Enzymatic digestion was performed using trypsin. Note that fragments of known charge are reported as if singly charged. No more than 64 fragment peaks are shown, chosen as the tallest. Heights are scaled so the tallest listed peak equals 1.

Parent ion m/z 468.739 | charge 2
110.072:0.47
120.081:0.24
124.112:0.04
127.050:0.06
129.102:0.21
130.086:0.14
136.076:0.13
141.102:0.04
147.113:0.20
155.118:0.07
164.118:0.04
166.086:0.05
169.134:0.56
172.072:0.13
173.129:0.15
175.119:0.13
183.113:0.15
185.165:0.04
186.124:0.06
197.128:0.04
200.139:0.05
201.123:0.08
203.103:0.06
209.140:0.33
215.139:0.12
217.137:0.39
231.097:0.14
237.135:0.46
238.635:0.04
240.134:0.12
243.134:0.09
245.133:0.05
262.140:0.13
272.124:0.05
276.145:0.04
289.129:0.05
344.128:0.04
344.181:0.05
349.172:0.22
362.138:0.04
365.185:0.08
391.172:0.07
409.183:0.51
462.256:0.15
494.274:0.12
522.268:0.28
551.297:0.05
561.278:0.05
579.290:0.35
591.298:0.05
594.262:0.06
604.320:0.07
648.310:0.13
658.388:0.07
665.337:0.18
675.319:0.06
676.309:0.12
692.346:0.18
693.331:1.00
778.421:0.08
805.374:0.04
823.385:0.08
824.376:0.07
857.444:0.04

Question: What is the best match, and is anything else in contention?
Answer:
- IMTELSDK (confidence 99%)

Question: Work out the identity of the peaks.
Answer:
ion	m/z
y1-H2O	129.102
y1-NH3	130.086
y1	147.113
a2	217.137
b2	245.133
y2	262.140
y3	349.172
y4	462.256
y5	591.298
y6-NH3	675.319
y6	692.346
y7-H2O	805.374
y7	823.385

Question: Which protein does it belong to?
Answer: Nucleolar protein 9 (LOC118277547, A0A9R0ERY4, Spodoptera frugiperda), residues 598 to 605; number of other genes with the same peptide: 1.

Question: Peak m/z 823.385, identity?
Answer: It is y7 at m/z 823.385: the last 7 residues (MTELSDK), charge 1+.

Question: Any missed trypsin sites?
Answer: None.